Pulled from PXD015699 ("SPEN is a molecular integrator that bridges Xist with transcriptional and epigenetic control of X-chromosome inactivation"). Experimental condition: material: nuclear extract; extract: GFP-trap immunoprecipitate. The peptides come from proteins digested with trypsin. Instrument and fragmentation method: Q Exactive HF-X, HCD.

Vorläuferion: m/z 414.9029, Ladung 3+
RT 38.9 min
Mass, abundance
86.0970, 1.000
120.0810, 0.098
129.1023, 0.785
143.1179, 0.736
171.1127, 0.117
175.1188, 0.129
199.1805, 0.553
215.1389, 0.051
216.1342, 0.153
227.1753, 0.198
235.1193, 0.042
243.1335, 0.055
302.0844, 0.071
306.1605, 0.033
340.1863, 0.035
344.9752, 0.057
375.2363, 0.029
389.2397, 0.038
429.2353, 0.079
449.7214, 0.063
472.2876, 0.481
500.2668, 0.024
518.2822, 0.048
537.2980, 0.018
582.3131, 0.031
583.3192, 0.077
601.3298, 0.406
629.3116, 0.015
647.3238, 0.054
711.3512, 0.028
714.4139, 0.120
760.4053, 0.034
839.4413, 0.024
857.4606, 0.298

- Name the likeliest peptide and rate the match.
  GLSKPLEELEK (0.99)

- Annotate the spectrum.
  389.24 y3 | 518.28 y4 | 647.32 y5 | 760.41 y6 | 857.46 y7 | 429.24 y7^2 | 171.11 b2 | 129.10 y1-H2O | 500.27 y4-H2O | 629.31 y5-H2O | 143.12 a2 | 215.14 internal-LE-CO | 216.13 internal-SK | 243.13 internal-LE | 340.19 internal-PLE | 582.31 internal-PLEEL | 711.35 internal-PLEELE | 86.10 imm. L/I

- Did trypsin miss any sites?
  No, none.

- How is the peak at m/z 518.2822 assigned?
  The ion y4 accounts for m/z 518.2822: the last 4 residues (ELEK), charge 1+.

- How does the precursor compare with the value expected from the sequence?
  Taking 414.9028 as the calculated m/z, the error equals +0.1 ppm.

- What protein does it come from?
  Nuclear receptor corepressor 2 (Ncor2, Q9WU42), residues 2024 to 2034.